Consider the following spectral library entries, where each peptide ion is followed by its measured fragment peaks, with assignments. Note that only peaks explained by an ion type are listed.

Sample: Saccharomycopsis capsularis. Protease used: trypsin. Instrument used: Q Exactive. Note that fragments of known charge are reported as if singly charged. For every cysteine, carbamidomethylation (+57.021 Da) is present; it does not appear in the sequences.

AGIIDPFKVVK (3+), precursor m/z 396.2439
101.071 107 a2
120.080 90 F immonium
129.065 116 b2
129.102 296 y1-H2O
130.086 111 y1-NH3
143.117 489 internal GI-CO
147.112 156 y1
171.112 111 internal GI
185.093 18 internal DP-CO
199.179 154 internal II-CO
201.123 111 internal ID-CO
213.086 25 internal DP
217.133 87 internal PF-CO
227.174 20 internal II
228.170 37 y2-H2O
229.117 138 internal ID
242.149 30 b3
245.128 74 internal PF
246.181 46 y2
276.170 61 internal FK
327.238 29 y3-H2O
345.249 74 y3
360.156 50 internal DPF
373.224 155 internal PFK
416.746 33 y7^2+
455.333 13 y4-H2O
472.288 256 internal PFKV
473.343 41 y4
488.249 42 internal DPFK
571.357 131 internal PFKVV
620.409 104 y5
717.462 999 y6
832.487 145 y7
945.569 47 y8
Confidence: high